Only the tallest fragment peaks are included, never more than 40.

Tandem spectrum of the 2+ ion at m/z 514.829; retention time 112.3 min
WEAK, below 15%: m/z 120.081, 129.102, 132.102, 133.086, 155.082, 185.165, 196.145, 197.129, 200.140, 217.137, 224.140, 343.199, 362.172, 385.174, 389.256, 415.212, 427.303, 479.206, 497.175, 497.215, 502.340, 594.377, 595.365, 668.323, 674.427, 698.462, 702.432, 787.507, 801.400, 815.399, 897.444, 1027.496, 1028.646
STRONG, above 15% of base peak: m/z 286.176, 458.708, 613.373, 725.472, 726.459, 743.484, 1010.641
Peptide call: QLLKFIPGL [0.99]
Modifications: none; Formula: C51H85N11O11; Calculated monoisotopic mass: 1027.6430 Da; Explained intensity: 46%; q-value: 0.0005; Protein match: Cytohesin-interacting protein (CYTIP, O60759); Neutral mass: 1027.643 Da; Order taken from the database: Q1-L2, K4-I6, P7-G8
Assigned peaks:
132.102  y1
286.176  y3
674.427  y6
787.507  y7
743.484  b6
224.140  b2-H2O
613.373  b5-NH3
725.472  b6-H2O
726.459  b6-NH3
1028.646  precursor
155.082  internal-PG
389.256  internal-LKF
502.340  internal-LLKF
120.081  immonium F

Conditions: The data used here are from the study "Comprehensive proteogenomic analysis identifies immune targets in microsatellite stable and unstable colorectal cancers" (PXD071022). The sample under study is from Homo sapiens. Sample details: material: primary tumor tissue (large intestine); clinical group: mucinous adenocarcinoma; extract: HLA class I peptides (W6/32 immunoprecipitation). The peptides were analyzed without enzymatic digestion. Instrument of acquisition: Orbitrap Ascend.